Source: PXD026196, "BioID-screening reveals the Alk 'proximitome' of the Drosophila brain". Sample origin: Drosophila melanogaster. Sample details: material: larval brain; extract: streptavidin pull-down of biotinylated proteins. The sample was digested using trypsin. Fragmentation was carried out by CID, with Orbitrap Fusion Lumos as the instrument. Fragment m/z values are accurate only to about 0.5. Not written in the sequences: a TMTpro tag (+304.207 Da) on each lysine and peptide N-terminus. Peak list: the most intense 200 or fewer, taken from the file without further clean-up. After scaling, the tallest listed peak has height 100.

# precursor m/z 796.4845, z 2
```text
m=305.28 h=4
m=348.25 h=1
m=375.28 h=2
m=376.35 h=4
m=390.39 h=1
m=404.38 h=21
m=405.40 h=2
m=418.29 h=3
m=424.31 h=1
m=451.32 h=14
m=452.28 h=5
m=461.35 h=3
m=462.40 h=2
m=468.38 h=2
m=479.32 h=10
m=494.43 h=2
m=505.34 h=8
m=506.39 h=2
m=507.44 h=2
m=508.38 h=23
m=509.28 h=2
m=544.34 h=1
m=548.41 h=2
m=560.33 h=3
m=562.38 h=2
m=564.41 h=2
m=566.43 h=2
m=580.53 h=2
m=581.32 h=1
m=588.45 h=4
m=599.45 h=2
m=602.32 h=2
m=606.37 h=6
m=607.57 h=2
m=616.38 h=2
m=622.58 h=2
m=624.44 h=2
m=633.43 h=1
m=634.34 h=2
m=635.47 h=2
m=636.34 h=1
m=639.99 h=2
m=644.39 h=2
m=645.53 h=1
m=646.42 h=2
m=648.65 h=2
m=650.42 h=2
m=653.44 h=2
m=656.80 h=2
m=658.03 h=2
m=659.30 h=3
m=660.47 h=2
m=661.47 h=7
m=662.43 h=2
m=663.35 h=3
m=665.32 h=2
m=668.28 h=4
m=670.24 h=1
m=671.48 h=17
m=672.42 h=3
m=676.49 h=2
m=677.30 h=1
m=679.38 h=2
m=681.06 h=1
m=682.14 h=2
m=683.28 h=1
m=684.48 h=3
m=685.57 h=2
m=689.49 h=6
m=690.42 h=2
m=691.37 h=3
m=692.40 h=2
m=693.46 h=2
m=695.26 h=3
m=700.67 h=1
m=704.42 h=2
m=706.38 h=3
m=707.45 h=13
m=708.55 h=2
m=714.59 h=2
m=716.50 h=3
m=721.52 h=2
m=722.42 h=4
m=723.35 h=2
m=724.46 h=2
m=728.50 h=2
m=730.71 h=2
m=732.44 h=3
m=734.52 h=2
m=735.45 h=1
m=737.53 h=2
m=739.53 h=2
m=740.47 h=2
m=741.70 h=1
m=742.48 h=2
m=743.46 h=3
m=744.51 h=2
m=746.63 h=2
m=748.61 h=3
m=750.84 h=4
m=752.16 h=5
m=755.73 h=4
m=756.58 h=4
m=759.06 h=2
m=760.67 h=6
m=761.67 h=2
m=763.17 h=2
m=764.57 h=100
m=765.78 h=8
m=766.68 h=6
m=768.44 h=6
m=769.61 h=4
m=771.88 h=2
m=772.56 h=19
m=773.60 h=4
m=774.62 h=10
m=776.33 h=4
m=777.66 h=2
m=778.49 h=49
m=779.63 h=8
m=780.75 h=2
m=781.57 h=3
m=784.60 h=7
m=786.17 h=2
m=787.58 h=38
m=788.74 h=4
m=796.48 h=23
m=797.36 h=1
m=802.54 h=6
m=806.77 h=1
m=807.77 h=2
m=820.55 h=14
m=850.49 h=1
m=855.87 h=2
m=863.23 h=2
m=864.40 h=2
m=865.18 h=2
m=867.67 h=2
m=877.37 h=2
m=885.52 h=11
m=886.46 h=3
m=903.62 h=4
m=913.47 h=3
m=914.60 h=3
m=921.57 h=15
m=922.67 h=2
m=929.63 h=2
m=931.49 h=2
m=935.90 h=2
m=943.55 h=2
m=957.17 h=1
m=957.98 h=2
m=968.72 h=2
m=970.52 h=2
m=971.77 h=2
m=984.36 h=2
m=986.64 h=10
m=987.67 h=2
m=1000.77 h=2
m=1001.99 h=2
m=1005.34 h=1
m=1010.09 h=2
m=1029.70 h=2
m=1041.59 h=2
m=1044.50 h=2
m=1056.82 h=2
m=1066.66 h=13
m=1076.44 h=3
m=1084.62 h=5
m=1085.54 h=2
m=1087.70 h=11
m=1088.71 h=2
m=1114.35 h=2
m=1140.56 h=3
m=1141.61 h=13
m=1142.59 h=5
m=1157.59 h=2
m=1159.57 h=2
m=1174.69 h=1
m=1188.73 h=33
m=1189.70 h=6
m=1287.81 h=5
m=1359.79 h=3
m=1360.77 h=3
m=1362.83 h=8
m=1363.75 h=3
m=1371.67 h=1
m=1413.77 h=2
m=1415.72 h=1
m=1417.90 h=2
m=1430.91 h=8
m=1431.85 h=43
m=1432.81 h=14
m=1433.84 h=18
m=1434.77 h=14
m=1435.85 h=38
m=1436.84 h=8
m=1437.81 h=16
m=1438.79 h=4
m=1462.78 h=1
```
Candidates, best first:
- VTTTLTYGK (firm)
Theoretical neutral mass: 1590.9478 Da; Mass error: +4.2 ppm; Backbone bonds with an ion: 8 of 8; Protein match: Disco-interacting protein 2 (DIP2, Q9W0S9); Neutral mass: 1590.954 Da; Order taken from the database: none
Fragment annotation:
mz,ion
787.58,p-H2O 2+
1188.73,y_8
508.38,y_2
404.38,b_1
772.56,y_4
671.48,y_3
921.57,b_6
451.32,y_1
820.55,b_5
1141.61,b_8
707.45,b_4
1066.66,b_7-H2O
885.52,y_5
1087.70,y_7
986.64,y_6
505.34,b_2
1189.70,y_8 isotope
689.49,b_4-H2O
802.54,b_5-H2O
606.37,b_3
452.28,y_1 isotope
1142.59,b_8 isotope
1084.62,b_7
376.35,a_1
773.60,y_4 isotope
588.45,b_3-H2O
903.62,b_6-H2O
886.46,y_5 isotope
672.42,y_3 isotope
922.67,b_6 isotope
1088.71,y_7 isotope
690.42,b_4-H2O isotope
987.67,y_6 isotope
509.28,y_2 isotope
405.40,b_1 isotope
607.57,b_3 isotope
708.55,b_4 isotope
1085.54,b_7 isotope
506.39,b_2 isotope